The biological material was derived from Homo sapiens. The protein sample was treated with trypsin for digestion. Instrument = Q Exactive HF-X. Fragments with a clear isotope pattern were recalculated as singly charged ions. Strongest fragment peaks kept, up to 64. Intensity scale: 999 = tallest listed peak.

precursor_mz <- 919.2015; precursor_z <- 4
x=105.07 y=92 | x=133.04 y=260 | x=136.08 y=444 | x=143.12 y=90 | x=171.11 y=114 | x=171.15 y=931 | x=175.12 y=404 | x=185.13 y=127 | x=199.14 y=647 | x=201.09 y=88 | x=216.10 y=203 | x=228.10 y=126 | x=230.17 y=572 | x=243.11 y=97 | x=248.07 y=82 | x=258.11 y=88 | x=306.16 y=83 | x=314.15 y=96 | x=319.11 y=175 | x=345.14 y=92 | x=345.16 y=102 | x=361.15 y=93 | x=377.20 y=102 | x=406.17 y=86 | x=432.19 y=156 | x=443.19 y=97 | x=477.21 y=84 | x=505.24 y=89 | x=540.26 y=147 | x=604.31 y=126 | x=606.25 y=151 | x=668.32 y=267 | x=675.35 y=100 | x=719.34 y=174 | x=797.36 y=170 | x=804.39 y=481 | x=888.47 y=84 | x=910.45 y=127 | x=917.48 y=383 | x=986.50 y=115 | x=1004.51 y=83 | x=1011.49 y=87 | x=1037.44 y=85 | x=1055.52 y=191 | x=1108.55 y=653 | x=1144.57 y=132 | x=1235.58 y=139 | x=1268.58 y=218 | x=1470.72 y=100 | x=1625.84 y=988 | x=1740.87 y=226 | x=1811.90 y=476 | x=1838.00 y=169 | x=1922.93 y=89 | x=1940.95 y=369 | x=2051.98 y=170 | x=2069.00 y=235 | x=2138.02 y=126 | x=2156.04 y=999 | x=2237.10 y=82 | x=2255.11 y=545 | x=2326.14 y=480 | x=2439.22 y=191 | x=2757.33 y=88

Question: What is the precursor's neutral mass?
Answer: That works out to 3672.777 Da: (m/z − 1.00728) × 4.

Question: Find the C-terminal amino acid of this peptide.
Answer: R, arginine.

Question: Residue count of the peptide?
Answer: It contains 32 residues.

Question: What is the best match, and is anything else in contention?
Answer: VVYGGGAAEISC[+57.0215]ALAVSQEADK[+229.1629]C[+57.0215]PTLEQYAMR
Probability correct: 99%

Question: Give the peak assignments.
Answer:
- C(cam) immonium, 133.04
- Y immonium, 136.08
- internal AV-CO, 143.12
- internal AV, 171.11
- a2, 171.15
- y1, 175.12
- internal AL, 185.13
- b2, 199.14
- internal AE, 201.09
- internal SQ, 216.10
- intact tag, 230.17
- internal GGGA, 243.11
- internal SC[+57.0215], 248.07
- internal QE, 258.11
- y2, 306.16
- internal SC[+57.0215]A, 319.11
- internal SQE, 345.14
- internal C[+57.0215]AL, 345.16
- internal ISC[+57.0215], 361.15
- y3, 377.20
- internal ISC[+57.0215]A, 432.19
- y4, 540.26
- b7, 604.31
- y5, 668.32
- b8, 675.35
- y6, 797.36
- b9, 804.39
- y7, 910.45
- b10, 917.48
- b11-H2O, 986.50
- b11, 1004.51
- y8, 1011.49
- y9, 1108.55
- b13, 1235.58
- y10, 1268.58
- y11, 1625.84
- y12, 1740.87
- y13, 1811.90
- y14-H2O, 1922.93
- y14, 1940.95
- y15-NH3, 2051.98
- y15, 2069.00
- y16-H2O, 2138.02
- y16, 2156.04
- y17-H2O, 2237.10
- y17, 2255.11
- y18, 2326.14
- y19, 2439.22
- y22, 2757.33

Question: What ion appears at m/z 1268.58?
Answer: Ion y10 is the peak at m/z 1268.58: the last 10 residues (CPTLEQYAMR), charge 1+.

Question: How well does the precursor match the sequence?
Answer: The calculated value is m/z 919.2020, and the resulting error is -0.5 ppm.